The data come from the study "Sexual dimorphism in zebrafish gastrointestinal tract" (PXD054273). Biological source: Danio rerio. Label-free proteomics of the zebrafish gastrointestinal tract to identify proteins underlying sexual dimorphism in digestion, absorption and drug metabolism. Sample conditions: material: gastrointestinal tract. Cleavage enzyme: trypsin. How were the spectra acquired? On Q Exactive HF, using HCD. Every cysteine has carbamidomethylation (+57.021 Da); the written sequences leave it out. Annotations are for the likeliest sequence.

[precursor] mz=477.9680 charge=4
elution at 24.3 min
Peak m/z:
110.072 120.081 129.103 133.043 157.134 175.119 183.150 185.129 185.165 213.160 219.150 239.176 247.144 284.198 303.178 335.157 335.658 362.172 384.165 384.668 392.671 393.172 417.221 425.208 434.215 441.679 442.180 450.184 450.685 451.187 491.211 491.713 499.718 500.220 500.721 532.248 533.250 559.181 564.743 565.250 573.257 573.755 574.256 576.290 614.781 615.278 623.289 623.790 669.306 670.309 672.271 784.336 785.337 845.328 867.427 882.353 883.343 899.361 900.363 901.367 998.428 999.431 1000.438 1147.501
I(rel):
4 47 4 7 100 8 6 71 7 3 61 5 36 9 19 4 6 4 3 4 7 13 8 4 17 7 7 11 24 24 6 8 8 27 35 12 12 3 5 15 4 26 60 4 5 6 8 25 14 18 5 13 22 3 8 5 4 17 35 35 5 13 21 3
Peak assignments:
m/z 175.119: y1 +R
m/z 576.290: y4 +THY
m/z 867.427: y7 +PGH
m/z 434.215: y7^2+
m/z 559.181: b5
m/z 672.271: b6 +L
m/z 425.208: y7-H2O^2+
m/z 110.072: immonium H
m/z 133.043: immonium C(cam)
Possible sequences:
  GPDCELCPLPGHTHYR | low
Neutral mass: 1907.843 Da